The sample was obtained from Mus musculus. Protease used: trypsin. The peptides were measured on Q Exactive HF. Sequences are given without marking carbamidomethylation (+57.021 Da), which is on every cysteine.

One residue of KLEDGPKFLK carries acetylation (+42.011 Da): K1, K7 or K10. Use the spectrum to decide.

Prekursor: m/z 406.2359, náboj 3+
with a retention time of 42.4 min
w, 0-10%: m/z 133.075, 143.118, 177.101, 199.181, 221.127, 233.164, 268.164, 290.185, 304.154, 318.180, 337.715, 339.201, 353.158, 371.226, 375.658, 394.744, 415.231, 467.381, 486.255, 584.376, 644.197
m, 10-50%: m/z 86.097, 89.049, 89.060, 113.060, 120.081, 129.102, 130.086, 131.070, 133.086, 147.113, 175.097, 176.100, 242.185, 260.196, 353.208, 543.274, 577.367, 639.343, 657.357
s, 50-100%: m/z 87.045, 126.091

The assignment to K7 agrees with y1 at 147.113 and y2 at 260.196, while the assignment to K10 does not. K7, not K1, is consistent with b2 at 242.185, b5 at 543.274 and y4 at 577.367. Modification site K7, peptide KLEDGPK[Acetyl]FLK.

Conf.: high, 99%
Annotation: y1 at 147.113; y2 at 260.196; y4 at 577.367; y5++ at 337.715; b2 at 242.185; b3 at 371.226; b4 at 486.255; b5 at 543.274; y1-H2O at 129.102; y1-NH3 at 130.086; y7-NH3++ at 415.231; immonium L/I at 86.097; immonium F at 120.081; immonium K(ac)-NH3 at 126.091; immonium K(ac) at 143.118